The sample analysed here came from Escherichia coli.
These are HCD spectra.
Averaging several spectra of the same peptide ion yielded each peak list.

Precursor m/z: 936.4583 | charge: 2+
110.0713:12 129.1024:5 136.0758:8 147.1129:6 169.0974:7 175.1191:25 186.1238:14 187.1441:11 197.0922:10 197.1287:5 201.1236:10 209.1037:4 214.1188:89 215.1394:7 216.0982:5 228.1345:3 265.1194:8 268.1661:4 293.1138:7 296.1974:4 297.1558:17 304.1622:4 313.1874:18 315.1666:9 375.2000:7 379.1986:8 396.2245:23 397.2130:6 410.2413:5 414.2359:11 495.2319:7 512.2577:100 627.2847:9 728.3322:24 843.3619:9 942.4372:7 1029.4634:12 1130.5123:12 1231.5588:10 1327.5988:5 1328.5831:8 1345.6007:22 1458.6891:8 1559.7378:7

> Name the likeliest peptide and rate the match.
VNVTINTTSVDTN(+0.98)HAER (prob. 0.99)

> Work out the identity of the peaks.
y_4+	512.2577
b_2+	214.1188
y_1+	175.1191
y_6+	728.3322
b_4-H2O+	396.2245
y_12+	1345.6007
b_3+	313.1874
NVT-H2O internal	297.1558
a_2+	186.1238
y_9+	1029.4634
immonium H	110.0713
y_10+	1130.5123
b_4+	414.2359
TI-CO internal	187.1441
y_11+	1231.5588
b_2-NH3+	197.0922
VT internal	201.1236
y_5+	627.2847
y_7+	843.3619
NVT internal	315.1666
y_12-NH3+	1328.5831
y_13+	1458.6891
TI internal	215.1394
y_3+	375.2000
y_8+	942.4372
y_4-NH3+	495.2319
y_14+	1559.7378
b_4-NH3+	397.2130
NT internal	216.0982
y_12-H2O+	1327.5988
TI-H2O internal	197.1287
y_2+	304.1622
HA internal	209.1037
IN internal	228.1345